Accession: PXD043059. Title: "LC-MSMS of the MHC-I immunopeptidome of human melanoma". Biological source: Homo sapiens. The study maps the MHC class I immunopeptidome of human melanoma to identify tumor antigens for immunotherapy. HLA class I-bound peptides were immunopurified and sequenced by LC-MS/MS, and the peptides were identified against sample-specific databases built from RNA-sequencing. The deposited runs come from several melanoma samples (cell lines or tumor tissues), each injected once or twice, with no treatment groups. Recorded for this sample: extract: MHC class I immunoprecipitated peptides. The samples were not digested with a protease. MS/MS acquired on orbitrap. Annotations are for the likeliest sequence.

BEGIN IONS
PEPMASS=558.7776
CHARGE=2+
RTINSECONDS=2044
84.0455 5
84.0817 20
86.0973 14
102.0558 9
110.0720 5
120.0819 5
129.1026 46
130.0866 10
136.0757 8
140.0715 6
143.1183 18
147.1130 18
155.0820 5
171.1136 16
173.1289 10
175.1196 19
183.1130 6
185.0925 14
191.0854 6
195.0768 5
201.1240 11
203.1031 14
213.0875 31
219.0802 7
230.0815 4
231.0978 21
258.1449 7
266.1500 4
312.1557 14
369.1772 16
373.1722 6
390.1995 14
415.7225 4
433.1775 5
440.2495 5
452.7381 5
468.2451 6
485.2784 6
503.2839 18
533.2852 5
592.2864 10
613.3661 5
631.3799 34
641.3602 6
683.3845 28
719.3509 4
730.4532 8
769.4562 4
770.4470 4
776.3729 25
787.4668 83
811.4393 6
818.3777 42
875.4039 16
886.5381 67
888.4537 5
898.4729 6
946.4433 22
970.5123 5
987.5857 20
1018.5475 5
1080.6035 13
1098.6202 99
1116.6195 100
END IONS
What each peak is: 175.1196 y1 | 592.2864 y5 | 818.3777 y7 | 875.4039 y8 | 946.4433 y9 | 171.1136 b2 | 143.1183 a2 | 84.0455 immonium E-18 | 102.0558 immonium E
Sequence: AVAGPEMQTGR
Chance of being right: 0.90
Modified residues: none | Molecular formula: C45H77N15O16S | Calculated monoisotopic mass: 1115.5393 Da | Mass error: +1.2 ppm | Matched intensity: 15% | Backbone bonds with an ion: 5 of 10 | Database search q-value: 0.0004 | Protein: EGF-containing fibulin-like extracellular matrix protein 1 (EFEMP1, Q12805) | Location: 124-134 | Observed mass: 1115.541 Da | Order taken from the database: A1-V2, P5-E6, M7-G10
Another precursor seems to contribute: ETVGVKINEK [z=2] - 147.1130 y1 | 231.0978 b2 | 390.1995 y3 | 503.2839 y4 | 631.3799 y5 | 787.4668 y7 | 886.5381 y8 | 987.5857 y9